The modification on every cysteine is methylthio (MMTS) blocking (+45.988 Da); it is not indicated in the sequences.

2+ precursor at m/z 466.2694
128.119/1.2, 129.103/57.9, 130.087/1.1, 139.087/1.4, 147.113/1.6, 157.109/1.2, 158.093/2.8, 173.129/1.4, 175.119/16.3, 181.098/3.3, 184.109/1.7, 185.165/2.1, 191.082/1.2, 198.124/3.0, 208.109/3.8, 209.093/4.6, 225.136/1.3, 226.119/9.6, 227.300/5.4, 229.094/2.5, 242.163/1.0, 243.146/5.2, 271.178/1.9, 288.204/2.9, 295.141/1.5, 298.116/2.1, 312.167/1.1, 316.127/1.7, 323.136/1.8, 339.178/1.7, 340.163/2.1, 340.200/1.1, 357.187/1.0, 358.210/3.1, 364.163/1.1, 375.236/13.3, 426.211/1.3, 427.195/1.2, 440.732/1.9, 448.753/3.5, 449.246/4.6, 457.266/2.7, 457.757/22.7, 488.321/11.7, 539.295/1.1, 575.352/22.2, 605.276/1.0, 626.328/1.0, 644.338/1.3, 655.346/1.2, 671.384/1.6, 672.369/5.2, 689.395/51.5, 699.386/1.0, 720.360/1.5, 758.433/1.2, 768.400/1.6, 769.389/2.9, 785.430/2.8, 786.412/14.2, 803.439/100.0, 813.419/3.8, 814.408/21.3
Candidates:
1) KNNSLSLR (prob. 0.50)
2) KNNSISLR (prob. 0.50)
Precursor neutral mass: 930.524 Da
Peak assignments (first sequence): y1-18 = 157.109; y1-17 = 158.093; y1 = 175.119; b2-18 = 225.136; b2-17 = 226.119; internal-NN = 229.094; b2 = 243.146; y2-17 = 271.178; y2 = 288.204; internal-NNS-18 = 298.116; internal-NNS = 316.127; b3-18 = 339.178; b3-17 = 340.163; b3 = 357.187; y3-17 = 358.210; y3 = 375.236; b4-18 = 426.211; b4-17 = 427.195; p-18^2+ = 457.266; p-17^2+ = 457.757; y4 = 488.321; b5-18 = 539.295; y5 = 575.352; b6-18 = 626.328; b6 = 644.338; y6-18 = 671.384; y6-17 = 672.369; y6 = 689.395; y7-18 = 785.430; y7-17 = 786.412; y7 = 803.439

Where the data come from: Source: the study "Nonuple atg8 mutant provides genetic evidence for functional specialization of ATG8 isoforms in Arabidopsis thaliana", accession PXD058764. The sample derives from Arabidopsis thaliana. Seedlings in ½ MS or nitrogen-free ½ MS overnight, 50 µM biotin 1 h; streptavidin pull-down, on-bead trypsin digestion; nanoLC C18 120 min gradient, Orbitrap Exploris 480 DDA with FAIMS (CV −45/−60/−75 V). enzyme=trypsin. Data were collected with HCD fragmentation on Orbitrap Exploris 480.